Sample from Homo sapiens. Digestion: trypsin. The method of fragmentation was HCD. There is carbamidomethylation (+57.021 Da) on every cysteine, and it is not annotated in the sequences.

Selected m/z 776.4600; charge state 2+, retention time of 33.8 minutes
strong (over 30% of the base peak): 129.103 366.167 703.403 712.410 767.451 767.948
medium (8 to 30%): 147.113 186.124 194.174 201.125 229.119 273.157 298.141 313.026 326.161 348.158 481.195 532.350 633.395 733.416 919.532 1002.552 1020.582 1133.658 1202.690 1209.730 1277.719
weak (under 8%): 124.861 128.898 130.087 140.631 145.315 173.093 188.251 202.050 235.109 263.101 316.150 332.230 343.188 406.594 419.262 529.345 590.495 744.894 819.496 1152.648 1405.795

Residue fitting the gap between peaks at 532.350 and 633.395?
The spacing of 101.045 matches threonine (T), whose residue mass is 101.048.

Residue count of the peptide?
The peptide is 13 residues long.

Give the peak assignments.
147.113  y_1 +K
332.230  y_3 +GK
419.262  y_4 +S
532.350  y_5 +L
633.395  y_6 +T
819.496  y_8 +SV
1209.730  y_11 +YKV
343.188  b_2 +WR
733.416  b_5 +YKV
1133.658  b_9
1277.719  b_11 +SG
1405.795  b_12 +K
703.403  b_12^2
129.103  y_1-18
130.087  y_1-17
326.161  b_2-17
1002.552  b_8-18
767.451  precursor-18^2
767.948  precursor-17^2
186.124  internal GK
201.125  internal VT
273.157  internal SGK

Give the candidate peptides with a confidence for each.
WRYKVSVTLSGKK
Confidence: very high, 99%
Not ruled out: none close